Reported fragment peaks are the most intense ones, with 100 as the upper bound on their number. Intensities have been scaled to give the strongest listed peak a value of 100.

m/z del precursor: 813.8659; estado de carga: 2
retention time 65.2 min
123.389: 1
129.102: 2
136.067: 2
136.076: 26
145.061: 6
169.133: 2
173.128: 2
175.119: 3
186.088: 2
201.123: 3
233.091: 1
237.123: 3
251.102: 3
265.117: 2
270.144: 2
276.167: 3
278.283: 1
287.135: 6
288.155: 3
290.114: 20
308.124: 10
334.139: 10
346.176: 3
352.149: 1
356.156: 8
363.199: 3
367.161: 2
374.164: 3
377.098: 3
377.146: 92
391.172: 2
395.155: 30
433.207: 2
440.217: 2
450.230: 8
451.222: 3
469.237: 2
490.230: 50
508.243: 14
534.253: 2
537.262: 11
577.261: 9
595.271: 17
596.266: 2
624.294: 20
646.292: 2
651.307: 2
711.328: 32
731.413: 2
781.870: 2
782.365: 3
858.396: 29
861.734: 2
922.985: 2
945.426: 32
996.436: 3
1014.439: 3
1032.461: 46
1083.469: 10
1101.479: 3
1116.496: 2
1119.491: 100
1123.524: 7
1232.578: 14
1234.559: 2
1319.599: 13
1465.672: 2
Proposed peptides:
1. [Carbamyl]-TYSLSSSFSSSSSTR	0.99
Bonds covered: 14 of 14 | Protein match: Cyclin-T1 (CCNT1, O60563) | Position in protein: 558-572 | Organism: Homo sapiens
Identified fragments:
- 136.076: imm Y
- 145.061: b1+
- 173.128: int(SL-CO)
- 175.119: y1+
- 201.123: int(SL)
- 233.091: int(YS-H2O)
- 251.102: int(YS)
- 270.144: int(SLS-H2O)
- 276.167: y2+
- 288.155: int(SLS)
- 290.114: b2-H2O+
- 308.124: b2+
- 346.176: y3-NH3+
- 363.199: y3+
- 367.161: a3+
- 377.146: b3-H2O+
- 395.155: b3+
- 433.207: y4-NH3+
- 450.230: y4+
- 451.222: int(YSLS)
- 490.230: b4-H2O+
- 508.243: b4+
- 537.262: y5+
- 577.261: b5-H2O+
- 595.271: b5+
- 624.294: y6+
- 651.307: y13-H2O++
- 711.328: y7+
- 858.396: y8+
- 945.426: y9+
- 1014.439: y10-H2O+
- 1032.461: y10+
- 1101.479: y11-H2O+
- 1119.491: y11+
- 1232.578: y12+
- 1319.599: y13+

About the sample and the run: Species: Homo sapiens. Experimental condition: strain: U2OS; extract: His10-SUMO-2 conjugate purification (denaturing). Protease used: trypsin. Peptides were fragmented with HCD.